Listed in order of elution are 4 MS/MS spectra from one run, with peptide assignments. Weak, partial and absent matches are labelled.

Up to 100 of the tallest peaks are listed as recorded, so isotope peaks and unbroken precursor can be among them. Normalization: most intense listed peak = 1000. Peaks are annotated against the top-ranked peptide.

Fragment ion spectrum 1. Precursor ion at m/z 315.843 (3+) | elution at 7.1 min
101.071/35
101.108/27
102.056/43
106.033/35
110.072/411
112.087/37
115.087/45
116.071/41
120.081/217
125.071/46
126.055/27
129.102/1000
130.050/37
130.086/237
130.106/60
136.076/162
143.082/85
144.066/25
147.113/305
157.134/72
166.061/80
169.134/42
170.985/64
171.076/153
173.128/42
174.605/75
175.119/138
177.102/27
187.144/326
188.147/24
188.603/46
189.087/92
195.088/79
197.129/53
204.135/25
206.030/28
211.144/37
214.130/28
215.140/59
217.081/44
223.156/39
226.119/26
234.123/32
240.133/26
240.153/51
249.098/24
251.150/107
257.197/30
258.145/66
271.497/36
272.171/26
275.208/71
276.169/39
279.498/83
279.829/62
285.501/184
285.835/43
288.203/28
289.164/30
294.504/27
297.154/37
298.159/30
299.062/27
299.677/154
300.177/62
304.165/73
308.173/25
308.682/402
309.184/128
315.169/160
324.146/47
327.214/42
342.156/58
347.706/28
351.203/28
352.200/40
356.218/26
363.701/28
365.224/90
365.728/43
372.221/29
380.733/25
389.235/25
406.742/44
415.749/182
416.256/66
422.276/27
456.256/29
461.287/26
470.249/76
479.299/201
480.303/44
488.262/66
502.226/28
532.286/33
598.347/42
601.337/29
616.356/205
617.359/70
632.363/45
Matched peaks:
y1+ 147.113
y2+ 275.208
y3+ 422.276
y4+ 479.299
y4++ 240.153
y5+ 616.356
y5++ 308.682
y6++ 365.224
y7++ 415.749
b2+ 217.081
y1-H2O+ 129.102
y1-NH3+ 130.086
y2-H2O+ 257.197
y4-H2O+ 461.287
y7-H2O++ 406.742
a2+ 189.087
internal IHG 308.173
internal HGF 342.156
internal TIH 352.200
internal HGFK 470.249
imm K 101.108
imm H 110.072
imm F 120.081
y1-H2O+ iso1 130.106
y5++ iso1 309.184
y6++ iso1 365.728
y4+ iso1 480.303
y5+ iso1 617.359
Possible identities:
1. N(deam)TIHGFKK, 99%
Source protein: Heat shock 70 kDa protein 4L (HSPA4L, O95757) | Position in protein: 62-69 | Species: Homo sapiens | Measured neutral mass: 944.507 Da

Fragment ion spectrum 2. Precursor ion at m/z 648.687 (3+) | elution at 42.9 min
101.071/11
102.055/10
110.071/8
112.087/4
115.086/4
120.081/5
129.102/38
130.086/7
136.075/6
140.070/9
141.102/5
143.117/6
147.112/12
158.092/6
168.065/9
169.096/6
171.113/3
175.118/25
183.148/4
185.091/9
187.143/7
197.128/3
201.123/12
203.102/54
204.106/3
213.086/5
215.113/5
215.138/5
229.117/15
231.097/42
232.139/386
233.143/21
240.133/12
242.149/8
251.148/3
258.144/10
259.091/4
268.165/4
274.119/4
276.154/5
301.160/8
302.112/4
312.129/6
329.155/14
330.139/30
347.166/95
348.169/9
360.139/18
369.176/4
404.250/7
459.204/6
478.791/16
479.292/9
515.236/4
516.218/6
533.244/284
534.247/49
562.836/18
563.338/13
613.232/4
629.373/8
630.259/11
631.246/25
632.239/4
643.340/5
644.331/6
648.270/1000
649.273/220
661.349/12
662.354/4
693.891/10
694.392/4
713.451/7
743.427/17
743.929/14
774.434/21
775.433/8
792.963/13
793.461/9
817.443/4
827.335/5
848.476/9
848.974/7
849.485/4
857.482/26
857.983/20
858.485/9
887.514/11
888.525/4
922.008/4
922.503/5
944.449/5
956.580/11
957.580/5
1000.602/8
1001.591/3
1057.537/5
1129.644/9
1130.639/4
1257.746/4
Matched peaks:
y1+ 147.112
y2+ 276.154
y3+ 404.250
y5+ 661.349
y6+ 774.434
y7+ 887.514
y8+ 1000.602
y9+ 1129.644
y10+ 1257.746
y10++ 629.373
y11++ 693.891
y12++ 743.427
y13++ 792.963
y14++ 857.482
y15++ 922.008
b2+ 231.097
b3+ 360.139
b4+ 459.204
b8+ 944.449
b9+ 1057.537
y1-H2O+ 129.102
y1-NH3+ 130.086
y2-H2O+ 258.144
y5-H2O+ 643.340
y5-NH3+ 644.331
y14-H2O++ 848.476
b2-H2O+ 213.086
a2+ 203.102
imm Q 101.071
imm E 102.055
a2+ iso1 204.106
y5+ iso1 662.354
y11++ iso1 694.392
y12++ iso1 743.929
y6+ iso1 775.433
y13++ iso1 793.461
y14-H2O++ iso1 848.974
y14++ iso1 857.983
y14++ iso2 858.485
y7+ iso1 888.525
y15++ iso1 922.503
y9+ iso1 1130.639
Possible identities:
1. TEEVVEKELLLQEKEK, 99%
Source protein: Cilia- and flagella-associated protein 58 (CFAP58, Q5T655) | Position in protein: 741-756 | Species: Homo sapiens | Measured neutral mass: 1943.039 Da

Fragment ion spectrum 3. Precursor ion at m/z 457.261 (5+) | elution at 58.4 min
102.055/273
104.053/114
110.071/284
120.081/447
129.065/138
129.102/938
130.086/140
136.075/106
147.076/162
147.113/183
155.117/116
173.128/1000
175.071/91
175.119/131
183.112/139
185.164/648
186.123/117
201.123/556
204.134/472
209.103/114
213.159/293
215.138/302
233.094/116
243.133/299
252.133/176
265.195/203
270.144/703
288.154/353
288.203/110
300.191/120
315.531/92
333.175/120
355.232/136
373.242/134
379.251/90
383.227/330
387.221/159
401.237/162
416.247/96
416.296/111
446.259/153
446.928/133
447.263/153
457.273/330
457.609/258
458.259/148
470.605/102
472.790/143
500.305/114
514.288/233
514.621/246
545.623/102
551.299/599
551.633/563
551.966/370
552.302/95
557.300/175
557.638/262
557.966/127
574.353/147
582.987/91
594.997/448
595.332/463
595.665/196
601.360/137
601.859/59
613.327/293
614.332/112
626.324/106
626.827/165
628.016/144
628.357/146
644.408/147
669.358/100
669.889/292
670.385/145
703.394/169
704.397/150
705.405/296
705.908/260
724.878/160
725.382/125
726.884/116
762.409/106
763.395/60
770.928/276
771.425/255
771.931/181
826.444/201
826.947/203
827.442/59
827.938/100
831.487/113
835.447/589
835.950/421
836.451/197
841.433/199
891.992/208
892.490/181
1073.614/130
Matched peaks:
y1+ 147.113
y2+ 204.134
y3+ 333.175
y4+ 446.259
y5+ 574.353
y6+ 703.394
y7+ 831.487
y7++ 416.247
y8++ 472.790
y8+++ 315.531
y9+ 1073.614
y10++ 601.360
y11++ 669.889
y11+++ 446.928
y12++ 705.405
y12+++ 470.605
y13++ 770.928
y13+++ 514.288
y14++ 835.447
y14+++ 557.300
y15++ 891.992
y15+++ 594.997
y16+++ 628.016
b2+ 201.123
b3+ 288.154
b4+ 401.237
b5+ 500.305
y1-H2O+ 129.102
y1-NH3+ 130.086
y2-H2O+ 186.123
y13-NH3++ 762.409
y14-H2O++ 826.444
b2-H2O+ 183.112
b3-H2O+ 270.144
b4-H2O+ 383.227
a2+ 173.128
a4+ 373.242
internal SS-CO 147.076
internal SS 175.071
internal LV-CO 185.164
internal AH 209.103
internal LV 213.159
internal IQ(deam)-CO 215.138
internal IQ(deam) 243.133
internal SLV 300.191
internal SSLV 387.221
imm E 102.055
imm M 104.053
imm H 110.071
y11+++ iso1 447.263
y13+++ iso1 514.621
y14+++ iso1 557.638
y15+++ iso1 595.332
y15+++ iso2 595.665
y10++ iso1 601.859
y11++ iso1 670.385
y6+ iso1 704.397
y12++ iso1 705.908
y13++ iso1 771.425
y13++ iso2 771.931
y14-H2O++ iso1 826.947
y14-H2O++ iso2 827.442
y14-H2O++ iso3 827.938
y14++ iso1 835.950
y14++ iso2 836.451
y15++ iso1 892.490
Possible identities:
1. LSSLVIQ(deam)MAHKEIKEKLEGK, 99%
Source protein: A-kinase anchor protein 4 (AKAP4, Q5JQC9) | Position in protein: 224-243 | Species: Homo sapiens | Measured neutral mass: 2281.269 Da

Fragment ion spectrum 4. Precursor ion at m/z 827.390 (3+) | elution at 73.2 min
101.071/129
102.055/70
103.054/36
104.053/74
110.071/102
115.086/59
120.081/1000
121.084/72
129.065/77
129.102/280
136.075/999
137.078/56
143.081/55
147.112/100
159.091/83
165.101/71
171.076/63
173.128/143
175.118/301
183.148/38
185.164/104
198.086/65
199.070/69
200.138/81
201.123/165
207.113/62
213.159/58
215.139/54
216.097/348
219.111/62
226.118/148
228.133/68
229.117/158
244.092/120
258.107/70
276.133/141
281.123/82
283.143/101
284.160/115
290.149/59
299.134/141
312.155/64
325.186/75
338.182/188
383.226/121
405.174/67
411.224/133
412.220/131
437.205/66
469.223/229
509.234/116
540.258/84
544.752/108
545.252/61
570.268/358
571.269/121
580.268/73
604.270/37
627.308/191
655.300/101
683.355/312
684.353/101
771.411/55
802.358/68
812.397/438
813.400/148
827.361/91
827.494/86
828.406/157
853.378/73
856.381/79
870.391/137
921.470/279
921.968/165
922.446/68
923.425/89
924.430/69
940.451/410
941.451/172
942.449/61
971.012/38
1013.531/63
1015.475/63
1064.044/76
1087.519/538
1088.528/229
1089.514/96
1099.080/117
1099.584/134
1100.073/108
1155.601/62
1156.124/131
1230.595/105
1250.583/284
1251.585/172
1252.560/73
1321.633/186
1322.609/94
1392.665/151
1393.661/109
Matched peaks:
y1+ 175.118
y2+ 338.182
y3+ 469.223
y4+ 570.268
y5+ 683.355
y6+ 812.397
y7+ 940.451
y8+ 1087.519
y9+ 1250.583
y10+ 1321.633
y11+ 1392.665
b2+ 216.097
b6+ 627.308
b8+ 870.391
y7-H2O+ 922.446
y7-NH3+ 923.425
b2-H2O+ 198.086
b2-NH3+ 199.070
b8-NH3+ 853.378
internal AA-CO 115.086
internal AA 143.081
internal NI-CO 200.138
internal IN(deam)-CO 201.123
internal LT 215.139
internal FA 219.111
internal NI 228.133
internal IN(deam) 229.117
internal N(deam)Q 244.092
internal QE 258.107
internal QF 276.133
internal NPS-H2O 281.123
internal FAA 290.149
internal NPS 299.134
internal FQE 405.174
internal PSNI 412.220
internal PSNIN(deam)Q 655.300
imm Q 101.071
imm E 102.055
imm M 104.053
imm F 120.081
imm Y 136.075
imm F iso1 121.084
imm Y iso1 137.078
y4+ iso1 571.269
y5+ iso1 684.353
y6+ iso1 813.400
y7-NH3+ iso1 924.430
y7+ iso1 941.451
y7+ iso2 942.449
y8+ iso1 1088.528
y9+ iso1 1251.585
y11+ iso1 1393.661
Possible identities:
1. TNPSNIN(deam)QFAAAYFQELTMYR, 60%
2. TNPSNINQ(deam)FAAAYFQELTMYR, 35%
Source protein: Calcium-binding tyrosine phosphorylation-regulated protein (CABYR, O75952) | Position in protein: 28-48 | Species: Homo sapiens | Measured neutral mass: 2479.148 Da

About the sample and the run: Organism(s): Homo sapiens. Conditions of this sample: material: ejaculated spermatozoa. Proteins were proteolysed with trypsin. The peptide ions were fragmented by HCD.